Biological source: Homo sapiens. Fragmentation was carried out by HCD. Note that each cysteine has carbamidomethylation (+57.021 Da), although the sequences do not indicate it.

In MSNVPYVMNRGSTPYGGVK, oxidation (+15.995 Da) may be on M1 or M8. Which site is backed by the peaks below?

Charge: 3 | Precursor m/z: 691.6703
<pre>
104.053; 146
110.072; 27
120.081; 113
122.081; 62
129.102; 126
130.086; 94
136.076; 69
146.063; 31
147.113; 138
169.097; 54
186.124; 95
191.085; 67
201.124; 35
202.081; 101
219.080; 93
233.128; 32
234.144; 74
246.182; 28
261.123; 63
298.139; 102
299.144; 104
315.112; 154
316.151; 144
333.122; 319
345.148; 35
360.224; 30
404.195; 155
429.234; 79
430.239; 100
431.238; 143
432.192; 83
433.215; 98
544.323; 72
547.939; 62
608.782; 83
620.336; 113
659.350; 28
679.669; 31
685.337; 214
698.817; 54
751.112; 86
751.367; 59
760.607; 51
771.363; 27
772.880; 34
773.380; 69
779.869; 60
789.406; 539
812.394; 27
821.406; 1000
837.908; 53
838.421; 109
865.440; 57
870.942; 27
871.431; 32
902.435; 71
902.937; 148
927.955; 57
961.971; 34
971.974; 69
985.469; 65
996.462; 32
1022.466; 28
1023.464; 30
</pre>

On the basis of b2 at 219.080, b3 at 333.122 and y15^2 at 821.406, the site that fits is M8, not M1. The position is M8, as in MSNVPYVM(+15.99)NRGSTPYGGVK.

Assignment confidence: 0.99
Fragment assignments:
| m/z | ion |
|---|---|
| 147.113 | y1 +K |
| 246.182 | y2 +V |
| 360.224 | y4 +GG |
| 620.336 | y6 +PY |
| 865.440 | y9 +GST |
| 772.880 | y14^2 |
| 821.406 | y15^2 +P |
| 870.942 | y16^2 +V |
| 927.955 | y17^2 +N |
| 219.080 | b2 +MS |
| 333.122 | b3 +N |
| 432.192 | b4 +V |
| 129.102 | y1-H2O |
| 130.086 | y1-NH3 |
| 789.406 | y15-CH4SO^2 |
| 812.394 | y15-H2O^2 |
| 315.112 | b3-H2O |
| 191.085 | a2 |
| 404.195 | a4 |
| 202.081 | int SN |
| 233.128 | int PY-CO |
| 261.123 | int PY |
| 104.053 | imm M |
| 136.076 | imm Y |